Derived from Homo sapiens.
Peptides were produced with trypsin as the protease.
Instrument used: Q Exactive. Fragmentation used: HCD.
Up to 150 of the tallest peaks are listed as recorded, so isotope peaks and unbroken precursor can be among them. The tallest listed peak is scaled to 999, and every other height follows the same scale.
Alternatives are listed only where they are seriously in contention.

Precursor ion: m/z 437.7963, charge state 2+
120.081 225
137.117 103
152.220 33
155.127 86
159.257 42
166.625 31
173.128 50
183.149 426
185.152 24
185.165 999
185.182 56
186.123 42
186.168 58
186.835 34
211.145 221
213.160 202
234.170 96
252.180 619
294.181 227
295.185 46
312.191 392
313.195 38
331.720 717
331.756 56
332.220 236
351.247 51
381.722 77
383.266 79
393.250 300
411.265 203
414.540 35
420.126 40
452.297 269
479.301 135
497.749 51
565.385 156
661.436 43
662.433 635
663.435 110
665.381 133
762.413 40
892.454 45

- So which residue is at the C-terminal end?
  K, that is, lysine.

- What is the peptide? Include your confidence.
  VLPITVPK[+8.0142]
Reliability: 99%

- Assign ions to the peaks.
  y1-H2O (137.12), y1 (155.13), internal LP-CO (183.15), a2 (185.17), a2 isotope (186.17), internal LP (211.15), b2 (213.16), y2-H2O (234.17), y2 (252.18), internal PIT-H2O (294.18), internal PIT-H2O isotope (295.19), internal PIT (312.19), internal PIT isotope (313.20), y6++ (331.72), y6++ isotope (332.22), y3 (351.25), y4 (452.30), y5 (565.39), y6 (662.43), y6 isotope (663.44)

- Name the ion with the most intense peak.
  m/z 185.165, ion a2, the first 2 residues (VL), charge 1+, minus CO.